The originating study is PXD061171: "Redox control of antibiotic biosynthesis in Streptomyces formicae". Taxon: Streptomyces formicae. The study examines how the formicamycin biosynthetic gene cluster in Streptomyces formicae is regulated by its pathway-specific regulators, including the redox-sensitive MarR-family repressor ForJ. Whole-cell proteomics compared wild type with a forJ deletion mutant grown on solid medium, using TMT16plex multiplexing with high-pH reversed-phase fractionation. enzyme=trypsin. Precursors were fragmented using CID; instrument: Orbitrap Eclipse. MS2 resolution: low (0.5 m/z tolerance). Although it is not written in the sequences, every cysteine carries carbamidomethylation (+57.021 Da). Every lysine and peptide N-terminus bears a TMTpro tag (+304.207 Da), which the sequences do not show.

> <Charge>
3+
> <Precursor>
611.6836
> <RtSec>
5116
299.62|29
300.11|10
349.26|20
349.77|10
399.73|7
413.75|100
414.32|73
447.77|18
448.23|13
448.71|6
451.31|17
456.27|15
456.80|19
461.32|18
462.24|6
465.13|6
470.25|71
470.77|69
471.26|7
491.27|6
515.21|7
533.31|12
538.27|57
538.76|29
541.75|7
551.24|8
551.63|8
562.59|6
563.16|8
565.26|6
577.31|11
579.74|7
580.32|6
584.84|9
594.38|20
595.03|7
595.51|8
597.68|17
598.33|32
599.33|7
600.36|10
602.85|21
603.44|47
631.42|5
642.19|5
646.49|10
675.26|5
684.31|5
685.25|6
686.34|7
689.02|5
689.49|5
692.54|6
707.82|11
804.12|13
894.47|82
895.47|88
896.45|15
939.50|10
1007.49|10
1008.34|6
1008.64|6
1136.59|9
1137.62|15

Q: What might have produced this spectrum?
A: GVHVEIPLQAYFR
Confidence in the match: 99%

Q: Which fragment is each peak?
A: 299.62 b3^2+; 349.26 b4^2+; 413.75 b5^2+; 447.77 y7^2+; 461.32 b2; 462.24 b2 isotope; 470.25 b6^2+; 538.27 y4-H2O; 580.32 b3-H2O; 598.33 b3; 599.33 b3 isotope; 684.31 y5; 894.47 y7; 939.50 b6; 1007.49 y8; 1008.34 y8 isotope; 1136.59 y9

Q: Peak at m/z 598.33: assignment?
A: Peak m/z 598.33 -> b3: the first 3 residues (GVH), charge 1+.

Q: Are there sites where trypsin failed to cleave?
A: No missed cleavages.

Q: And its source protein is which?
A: Iron-sulfur cluster assembly protein SufB (KY5_1846c, A0A291Q605), residues 200 to 212; it is shared, with other genes numbering 1.

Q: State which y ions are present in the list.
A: y5, y7, y8 and y9.